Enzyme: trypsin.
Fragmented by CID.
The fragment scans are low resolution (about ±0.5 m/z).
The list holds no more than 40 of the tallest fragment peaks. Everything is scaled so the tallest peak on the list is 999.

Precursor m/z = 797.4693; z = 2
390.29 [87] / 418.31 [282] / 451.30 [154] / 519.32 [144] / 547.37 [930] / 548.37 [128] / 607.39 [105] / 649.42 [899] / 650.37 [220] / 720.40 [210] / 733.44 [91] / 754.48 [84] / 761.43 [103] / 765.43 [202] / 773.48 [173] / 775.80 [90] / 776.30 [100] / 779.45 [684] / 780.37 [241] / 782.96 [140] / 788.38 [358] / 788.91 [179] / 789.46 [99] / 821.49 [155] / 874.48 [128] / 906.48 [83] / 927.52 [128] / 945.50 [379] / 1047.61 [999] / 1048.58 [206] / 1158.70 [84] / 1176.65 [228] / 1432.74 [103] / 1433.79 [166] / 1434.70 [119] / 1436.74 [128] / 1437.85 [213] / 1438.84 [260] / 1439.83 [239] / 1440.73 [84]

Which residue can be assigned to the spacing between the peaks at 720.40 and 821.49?
The observed gap, 101.09, agrees with the residue mass of threonine (T), 101.05.

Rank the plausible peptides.
[+304.2071]-LEPETAPTK[+304.2071]
Certainty: 0.99

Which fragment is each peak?
451.30: y1, 649.42: y3, 720.40: y4, 821.49: y5, 1047.61: y7, 1176.65: y8, 418.31: b1, 547.37: b2, 773.48: b4, 874.48: b5, 945.50: b6, 1158.70: y8-H2O, 927.52: b6-H2O, 390.29: a1, 519.32: a2, 788.38: p-H2O++, 548.37: b2 isotope, 650.37: y3 isotope, 1048.58: y7 isotope

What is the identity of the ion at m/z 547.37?
m/z 547.37 represents b2, namely the first 2 residues (LE), charge 1+.

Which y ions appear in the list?
y1, y3, y4, y5, y7 and y8.

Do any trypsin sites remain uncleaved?
No missed cleavages.

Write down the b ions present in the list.
b1, b2, b4, b5 and b6.